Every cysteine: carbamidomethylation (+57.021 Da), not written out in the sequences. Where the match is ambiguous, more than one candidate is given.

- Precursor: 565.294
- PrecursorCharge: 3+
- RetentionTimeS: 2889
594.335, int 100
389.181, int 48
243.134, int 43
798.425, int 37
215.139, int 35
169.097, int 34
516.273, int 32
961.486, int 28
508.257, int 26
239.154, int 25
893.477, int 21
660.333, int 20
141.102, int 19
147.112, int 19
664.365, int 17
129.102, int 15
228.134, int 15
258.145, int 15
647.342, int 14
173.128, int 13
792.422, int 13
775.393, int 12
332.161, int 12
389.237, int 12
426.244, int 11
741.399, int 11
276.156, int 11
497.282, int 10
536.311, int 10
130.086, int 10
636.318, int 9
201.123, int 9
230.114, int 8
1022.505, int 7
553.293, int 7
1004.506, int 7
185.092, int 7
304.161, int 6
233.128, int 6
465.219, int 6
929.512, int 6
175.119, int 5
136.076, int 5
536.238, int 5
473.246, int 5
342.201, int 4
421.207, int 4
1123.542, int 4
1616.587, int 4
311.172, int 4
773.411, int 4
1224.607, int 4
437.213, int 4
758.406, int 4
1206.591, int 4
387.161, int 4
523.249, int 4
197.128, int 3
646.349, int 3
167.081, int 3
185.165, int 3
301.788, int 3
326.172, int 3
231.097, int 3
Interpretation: LEVQTTETQQFLEK (0.99)
PTMs: none
Elemental formula: C74H120N18O27
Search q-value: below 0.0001
Source protein: Dynein light intermediate chain (SMACR_06004, A0A8S8ZEQ0)
Position in protein: 419-432
Organism: Sordaria macrospora
Precursor neutral mass: 1692.860 Da
Residues the ladder does not order: L1-E2
Identified fragments:
129.10: y1-H2O
130.09: y1-NH3
147.11: y1
215.14: a2
243.13: b2
258.15: y2-H2O
276.16: y2
342.20: b3
389.24: y3
536.31: y4
553.29: b5-H2O
646.35: y5-H2O
647.34: y5-NH3
664.37: y5
775.39: y6-NH3
792.42: y6
893.48: y7
1004.51: y8-H2O
1022.51: y8
1123.54: y9
1206.59: y10-H2O
1224.61: y10

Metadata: The sample was obtained from Sordaria macrospora. The sample: strain: R19027 (wild type); genotype: wild type; genome: PRJNA391581; material: mycelium; time: 7 days; medium: BMM liquid medium; method: trypsin digestion, pH 8. Protease for the digest: trypsin.